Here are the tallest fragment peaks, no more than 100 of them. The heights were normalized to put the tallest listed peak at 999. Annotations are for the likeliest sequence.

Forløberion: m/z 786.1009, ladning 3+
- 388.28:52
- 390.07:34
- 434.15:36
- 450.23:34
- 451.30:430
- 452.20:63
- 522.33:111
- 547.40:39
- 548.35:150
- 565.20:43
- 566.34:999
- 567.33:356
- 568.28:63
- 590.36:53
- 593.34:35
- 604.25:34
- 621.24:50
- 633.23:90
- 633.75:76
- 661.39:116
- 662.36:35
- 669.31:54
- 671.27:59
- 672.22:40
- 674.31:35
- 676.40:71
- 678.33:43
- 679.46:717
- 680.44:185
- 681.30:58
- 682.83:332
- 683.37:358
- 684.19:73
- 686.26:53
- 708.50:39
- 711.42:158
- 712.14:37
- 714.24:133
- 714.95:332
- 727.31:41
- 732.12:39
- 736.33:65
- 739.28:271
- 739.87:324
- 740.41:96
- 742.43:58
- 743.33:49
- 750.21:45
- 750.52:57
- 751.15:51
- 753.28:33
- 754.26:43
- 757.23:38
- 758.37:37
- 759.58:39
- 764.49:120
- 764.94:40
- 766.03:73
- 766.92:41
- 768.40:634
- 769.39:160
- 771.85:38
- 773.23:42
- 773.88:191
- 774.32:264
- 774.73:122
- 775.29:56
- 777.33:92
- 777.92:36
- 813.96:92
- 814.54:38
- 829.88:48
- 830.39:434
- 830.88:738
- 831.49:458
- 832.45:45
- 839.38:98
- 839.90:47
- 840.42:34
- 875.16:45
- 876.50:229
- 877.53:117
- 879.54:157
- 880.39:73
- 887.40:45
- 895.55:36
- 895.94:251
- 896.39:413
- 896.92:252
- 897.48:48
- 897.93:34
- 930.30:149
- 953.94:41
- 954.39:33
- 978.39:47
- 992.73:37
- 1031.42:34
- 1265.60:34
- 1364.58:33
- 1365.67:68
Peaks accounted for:
| m/z | ion |
|---|---|
| 566.34 | y2 |
| 679.46 | y3 |
| 830.39 | b12-H2O²⁺ |
| 451.30 | y1 |
| 896.39 | b13²⁺ |
| 567.33 | y2 isotope |
| 682.83 | b9²⁺ |
| 739.87 | b10²⁺ |
| 896.92 | y13-NH3²⁺ or y13-H2O²⁺ |
| 876.50 | b5 |
| 773.88 | b11-H2O²⁺ |
| 680.44 | y3 isotope |
| 879.54 | y5 |
| 548.35 | y2-H2O |
| 877.53 | b5 isotope |
| 839.38 | b12²⁺ |
| 777.33 | b4 |
| 633.23 | b8²⁺ |
| 880.39 | y5 isotope |
| 676.40 | b3 |
| 452.20 | y1 isotope |
| 547.40 | b2 |
| 992.73 | y6 |
| 1265.60 | b8 |
| 1364.58 | b9 |
Potential peptides:
- [+304.2071]-ELETVC[+57.0215]NDVLSLLDK[+304.2071] (high)
PTMs: a TMTpro tag on the N-terminus, carbamidomethylation on C6 and a TMTpro tag on K15
Error: -1.9 ppm
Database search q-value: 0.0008
Source protein: 14-3-3 protein eta (YWHAH, Q04917)
Taxon: Homo sapiens
Observed mass: 2355.281 Da
Order taken from the database: E1-L2, C6-D8, S11-L12

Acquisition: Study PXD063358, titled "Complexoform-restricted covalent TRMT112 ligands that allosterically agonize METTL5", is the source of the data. Source species: Homo sapiens. Peptides were generated by digestion with trypsin. The peptide ions were fragmented by CID. Low-resolution MS/MS; allow 0.5 m/z on fragment masses.